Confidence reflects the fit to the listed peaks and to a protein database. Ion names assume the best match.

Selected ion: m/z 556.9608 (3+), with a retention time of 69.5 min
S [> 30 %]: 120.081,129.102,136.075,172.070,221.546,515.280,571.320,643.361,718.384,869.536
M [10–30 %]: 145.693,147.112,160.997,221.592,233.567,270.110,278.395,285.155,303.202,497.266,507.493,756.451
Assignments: Imm-F 120.081, y1-H2O 129.102, y1 147.112, y3 303.202, y5-H2O 497.266, y5 515.280, y7 756.451, y8 869.536
Sequence: M(+15.99)EQTFFIIKPDGVK, probability 0.90
PTMs: oxidation on M1
Calculated monoisotopic mass: 1667.8593 Da
Precursor error: +0.8 ppm
Cleavages seen: 5 of 13
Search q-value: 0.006
Taxon: Streptococcus pneumoniae
Order not shown by the fragments: M1-F6, I8-K9, P10-D11, G12-V13

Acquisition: The study covers Streptococcus pneumoniae TIGR4 and Streptococcus pneumoniae D39. Digestion of the proteins employed trypsin. Run on Q Exactive HF, fragmented with HCD.